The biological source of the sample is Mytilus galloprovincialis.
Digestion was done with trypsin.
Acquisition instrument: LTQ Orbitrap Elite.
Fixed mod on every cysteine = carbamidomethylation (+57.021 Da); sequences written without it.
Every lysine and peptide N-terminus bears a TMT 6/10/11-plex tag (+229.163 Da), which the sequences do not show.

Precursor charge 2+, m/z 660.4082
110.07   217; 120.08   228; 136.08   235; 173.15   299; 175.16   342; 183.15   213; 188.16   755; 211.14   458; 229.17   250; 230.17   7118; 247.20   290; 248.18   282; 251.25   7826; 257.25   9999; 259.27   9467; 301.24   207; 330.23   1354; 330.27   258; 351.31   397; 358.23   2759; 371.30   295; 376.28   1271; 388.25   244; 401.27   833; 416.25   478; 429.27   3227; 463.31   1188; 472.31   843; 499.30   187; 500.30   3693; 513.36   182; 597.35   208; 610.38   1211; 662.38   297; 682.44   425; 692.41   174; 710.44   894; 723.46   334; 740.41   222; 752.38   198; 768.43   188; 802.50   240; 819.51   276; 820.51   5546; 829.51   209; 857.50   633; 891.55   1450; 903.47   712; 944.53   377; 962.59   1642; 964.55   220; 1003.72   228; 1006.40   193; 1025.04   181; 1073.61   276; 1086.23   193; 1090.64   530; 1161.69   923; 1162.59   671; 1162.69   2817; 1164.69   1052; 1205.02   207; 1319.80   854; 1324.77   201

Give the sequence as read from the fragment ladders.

The precursor's neutral mass is 1318.802 Da, given m/z 660.4082 and charge 2+.

From the C-terminus, the y series, with water plus one proton (19.018) as its origin:
y1 376.28: +357.26 = K(+229.16)
y2 463.31: +87.03 = S
y3 610.38: +147.07 = F
y4 723.46: +113.08 = L/I
y5 820.51: +97.05 = P
y6 891.55: +71.04 = A
y7 962.59: +71.04 = A
From the final y ion to the whole peptide (MH+): 357.22 = Q with the terminal +229.16

The b-ion series, read from the N-terminus, with a start of 1.007 (one proton):
b1 358.23: +357.22 = Q with the terminal +229.16
b2 429.27: +71.04 = A
b3 500.30: +71.03 = A
b4 597.35: +97.05 = P
b5 710.44: +113.09 = L/I
b6 857.50: +147.06 = F
b7 944.53: +87.03 = S
Delta (MH+ - H2O - last b): 357.27 = K(+229.16)

Matched to QAAPLFSK, 1318.801 Da calc. The ladders do not distinguish L from I.

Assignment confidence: secure
Interpreted peaks: Imm-F 120.08 | whole tag 230.17 | a1 330.23 | b1 358.23 | y1 376.28 | a2 401.27 | b2 429.27 | y2 463.31 | a3 472.31 | b3 500.30 | b4 597.35 | y3 610.38 | a5 682.44 | b5 710.44 | y4 723.46 | y5-H2O 802.50 | y5 820.51 | a6 829.51 | b6 857.50 | y6 891.55 | b7 944.53 | y7 962.59 | p 1319.80